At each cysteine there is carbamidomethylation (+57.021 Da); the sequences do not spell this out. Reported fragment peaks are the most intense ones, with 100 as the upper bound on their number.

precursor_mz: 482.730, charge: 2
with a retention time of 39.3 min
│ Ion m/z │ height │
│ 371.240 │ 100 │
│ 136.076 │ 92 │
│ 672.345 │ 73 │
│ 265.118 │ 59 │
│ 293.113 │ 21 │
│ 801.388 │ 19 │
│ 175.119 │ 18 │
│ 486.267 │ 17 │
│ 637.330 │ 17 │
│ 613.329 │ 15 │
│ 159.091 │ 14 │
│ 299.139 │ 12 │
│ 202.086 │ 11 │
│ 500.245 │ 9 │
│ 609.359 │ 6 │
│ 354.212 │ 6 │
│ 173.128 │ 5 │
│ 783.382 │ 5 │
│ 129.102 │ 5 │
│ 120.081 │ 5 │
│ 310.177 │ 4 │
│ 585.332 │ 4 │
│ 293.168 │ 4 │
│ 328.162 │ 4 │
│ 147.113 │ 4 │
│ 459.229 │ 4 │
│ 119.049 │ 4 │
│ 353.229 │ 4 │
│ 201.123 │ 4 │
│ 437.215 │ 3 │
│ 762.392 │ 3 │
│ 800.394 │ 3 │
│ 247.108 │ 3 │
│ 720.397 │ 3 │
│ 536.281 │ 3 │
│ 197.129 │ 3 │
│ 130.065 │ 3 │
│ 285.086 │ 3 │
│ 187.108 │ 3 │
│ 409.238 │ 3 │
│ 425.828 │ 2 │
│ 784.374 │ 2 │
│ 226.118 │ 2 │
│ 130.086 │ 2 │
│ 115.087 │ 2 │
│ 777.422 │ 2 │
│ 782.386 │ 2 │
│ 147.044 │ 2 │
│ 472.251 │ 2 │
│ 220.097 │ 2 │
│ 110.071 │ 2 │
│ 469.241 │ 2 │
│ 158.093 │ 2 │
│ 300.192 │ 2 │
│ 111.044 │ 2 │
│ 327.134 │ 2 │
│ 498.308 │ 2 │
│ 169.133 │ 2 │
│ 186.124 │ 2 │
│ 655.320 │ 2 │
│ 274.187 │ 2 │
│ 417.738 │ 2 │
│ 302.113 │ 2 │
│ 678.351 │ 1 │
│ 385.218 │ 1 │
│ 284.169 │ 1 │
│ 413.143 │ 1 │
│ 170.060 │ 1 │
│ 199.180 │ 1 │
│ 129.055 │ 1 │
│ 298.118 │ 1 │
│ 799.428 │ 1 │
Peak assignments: {"175.119": "y1 +R", "274.187": "y2 +V", "371.240": "y3 +P", "486.267": "y4 +D", "672.345": "y5 +W", "801.388": "y6 +E", "293.113": "b2 +YE", "158.093": "y1-NH3", "353.229": "y3-H2O", "354.212": "y3-NH3", "469.241": "y4-NH3", "655.320": "y5-NH3", "328.162": "y5-NH3++", "783.382": "y6-H2O", "265.118": "a2", "169.133": "internal PV-CO", "197.129": "internal PV", "302.113": "internal WD", "136.076": "Imm-Y", "159.091": "Imm-W"}
Suggested sequence: YEWDPVR (99%)
Modifications: none; Calculated mass: 963.4450 Da; Cleavages seen: 6 of 6; Source protein: EGF-containing fibulin-like extracellular matrix protein 1 (EFEMP1, Q12805); Position in protein: 33-39; Residues the ladder does not order: none

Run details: The specimen is from Homo sapiens. The fragmentation method was HCD.